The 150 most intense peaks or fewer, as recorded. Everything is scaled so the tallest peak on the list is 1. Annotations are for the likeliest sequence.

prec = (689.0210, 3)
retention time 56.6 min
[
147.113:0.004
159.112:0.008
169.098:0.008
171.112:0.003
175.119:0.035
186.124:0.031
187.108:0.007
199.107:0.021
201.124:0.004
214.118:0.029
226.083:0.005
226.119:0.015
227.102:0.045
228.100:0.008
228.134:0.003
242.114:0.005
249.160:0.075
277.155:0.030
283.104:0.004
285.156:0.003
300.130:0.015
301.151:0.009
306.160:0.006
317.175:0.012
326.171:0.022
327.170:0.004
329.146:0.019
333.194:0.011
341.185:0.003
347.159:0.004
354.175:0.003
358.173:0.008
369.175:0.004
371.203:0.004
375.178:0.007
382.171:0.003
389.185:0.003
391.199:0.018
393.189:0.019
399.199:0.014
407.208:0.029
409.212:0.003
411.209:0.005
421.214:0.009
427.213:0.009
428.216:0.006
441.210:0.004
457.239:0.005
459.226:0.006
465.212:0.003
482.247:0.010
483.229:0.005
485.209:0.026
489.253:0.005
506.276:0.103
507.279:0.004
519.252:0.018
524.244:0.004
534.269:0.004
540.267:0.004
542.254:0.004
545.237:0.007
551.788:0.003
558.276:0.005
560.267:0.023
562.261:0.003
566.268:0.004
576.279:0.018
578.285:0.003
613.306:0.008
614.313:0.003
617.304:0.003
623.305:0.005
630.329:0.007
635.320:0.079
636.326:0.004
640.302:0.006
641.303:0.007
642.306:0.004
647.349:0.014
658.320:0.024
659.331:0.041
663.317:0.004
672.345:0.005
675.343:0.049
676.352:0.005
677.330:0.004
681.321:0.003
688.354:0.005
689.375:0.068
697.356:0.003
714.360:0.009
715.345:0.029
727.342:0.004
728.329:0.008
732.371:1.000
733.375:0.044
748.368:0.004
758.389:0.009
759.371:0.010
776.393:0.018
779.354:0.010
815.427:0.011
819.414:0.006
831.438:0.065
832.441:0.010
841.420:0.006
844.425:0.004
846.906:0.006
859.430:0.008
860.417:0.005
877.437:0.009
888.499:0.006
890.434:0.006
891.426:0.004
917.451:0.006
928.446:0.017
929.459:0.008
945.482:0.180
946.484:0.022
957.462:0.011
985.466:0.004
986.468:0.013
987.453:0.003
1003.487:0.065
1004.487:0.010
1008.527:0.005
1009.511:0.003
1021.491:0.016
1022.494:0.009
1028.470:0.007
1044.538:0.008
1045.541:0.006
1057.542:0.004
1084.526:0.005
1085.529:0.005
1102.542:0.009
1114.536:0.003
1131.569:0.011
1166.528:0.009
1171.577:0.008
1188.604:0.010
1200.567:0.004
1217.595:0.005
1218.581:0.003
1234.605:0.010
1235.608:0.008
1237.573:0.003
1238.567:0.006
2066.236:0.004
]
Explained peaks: SV-CO internal at 159.11, SV-H2O internal at 169.10, y(1) at 175.12, VN-CO internal at 186.12, SV internal at 187.11, PE-CO internal at 199.11, VT internal at 201.12, VN internal at 214.12, PE internal at 227.10, IN internal at 228.13, a(2) at 249.16, b(2) at 277.16, QGV internal at 285.16, NQG internal at 300.13, SVN internal at 301.15, y(2) at 306.16, VPE internal at 326.17, TTGS internal at 347.16, y(6)-NH3(2+) at 358.17, b(3) at 391.20, NQGV internal at 399.20, y(3) at 407.21, y(4)-NH3 at 489.25, y(4) at 506.28, y(4) isotope at 507.28, b(4) at 519.25, b(5) at 576.28, y(5)-H2O at 617.30, y(5) at 635.32, y(5) isotope at 636.33, a(6) at 647.35, b(6)-NH3 at 658.32, b(6) at 675.34, b(6) isotope at 676.35, y(6)-H2O at 714.36, y(6)-NH3 at 715.35, y(6) at 732.37, y(6) isotope at 733.38, b(7)-H2O at 758.39, b(7)-NH3 at 759.37, b(7) at 776.39, y(7) at 831.44, y(7) isotope at 832.44, b(8)-H2O at 859.43, b(8)-NH3 at 860.42, b(8) at 877.44, y(8) at 945.48, y(8) isotope at 946.48, b(10)-H2O at 1003.49, b(10)-H2O isotope at 1004.49, b(10) at 1021.49, b(10) isotope at 1022.49, y(11)-NH3 at 1171.58, y(11) at 1188.60, b(12) at 1234.61, b(12) isotope at 1235.61
Interpretation: YINQGVTTGSVNVPEVTMR
Chance of being right: 0.99
Competing matches: nothing close
Elemental formula: C88H145N25O30S
Theoretical neutral mass: 2064.0310 Da
Explained intensity: 77%
Cleavages seen: 16 of 18
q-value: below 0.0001
Species: Sordaria macrospora
Order not shown by the fragments: Y1-I2, G9-S10

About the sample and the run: Source organism: Sordaria macrospora. Experimental condition: strain: R19027 (wild type); genotype: wild type; genome: PRJNA391581; material: mycelium; time: 7 days; medium: BMM liquid medium; method: trypsin digestion, pH 8. The proteins underwent trypsin digestion.